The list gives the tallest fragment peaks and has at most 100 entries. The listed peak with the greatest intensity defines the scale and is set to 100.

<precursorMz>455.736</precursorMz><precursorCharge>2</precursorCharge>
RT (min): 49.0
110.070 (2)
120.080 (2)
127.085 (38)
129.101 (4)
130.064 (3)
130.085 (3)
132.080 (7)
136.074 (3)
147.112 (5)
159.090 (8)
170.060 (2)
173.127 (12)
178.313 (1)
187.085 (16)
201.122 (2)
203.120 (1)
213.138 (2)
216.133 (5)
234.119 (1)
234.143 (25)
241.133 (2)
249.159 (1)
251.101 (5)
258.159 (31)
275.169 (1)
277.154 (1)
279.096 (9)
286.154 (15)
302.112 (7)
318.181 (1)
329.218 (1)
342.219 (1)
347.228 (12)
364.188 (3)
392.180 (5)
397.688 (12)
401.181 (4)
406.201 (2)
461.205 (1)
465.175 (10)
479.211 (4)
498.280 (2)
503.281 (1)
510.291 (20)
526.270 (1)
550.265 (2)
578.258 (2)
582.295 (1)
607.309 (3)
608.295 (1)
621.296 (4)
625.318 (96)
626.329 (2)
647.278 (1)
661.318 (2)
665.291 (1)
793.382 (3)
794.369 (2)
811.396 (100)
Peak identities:
147.11,y1
234.14,y2
347.23,y3
510.29,y4
625.32,y5
811.40,y6
406.20,y6^2
286.15,b2
401.18,b3
129.10,y1-18
130.09,y1-17
216.13,y2-18
329.22,y3-18
607.31,y5-18
608.30,y5-17
793.38,y6-18
794.37,y6-17
397.69,y6-17^2
258.16,a2
173.13,internal LS-28
201.12,internal LS
249.16,internal YL-28
251.10,internal DY-28
277.15,internal YL
279.10,internal DY
302.11,internal WD
364.19,internal YLS
392.18,internal DYL
465.18,internal WDY
479.21,internal DYLS
578.26,internal WDYL
136.07,imm(Y)
159.09,imm(W)
Interpretation: VWDYLSK - high
Mods: none
Theoretical neutral mass: 909.4596 Da
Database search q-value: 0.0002

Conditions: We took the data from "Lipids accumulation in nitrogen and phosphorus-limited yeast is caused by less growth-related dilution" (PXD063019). Organisms in this study: Yarrowia lipolytica and Rhodotorula toruloides. Conditions of this sample: strain: IFO0880; material: cells; method: label-free data-dependent acquisition, Orbitrap Fusion Lumos. Digested with trypsin. The data were collected using HCD fragmentation.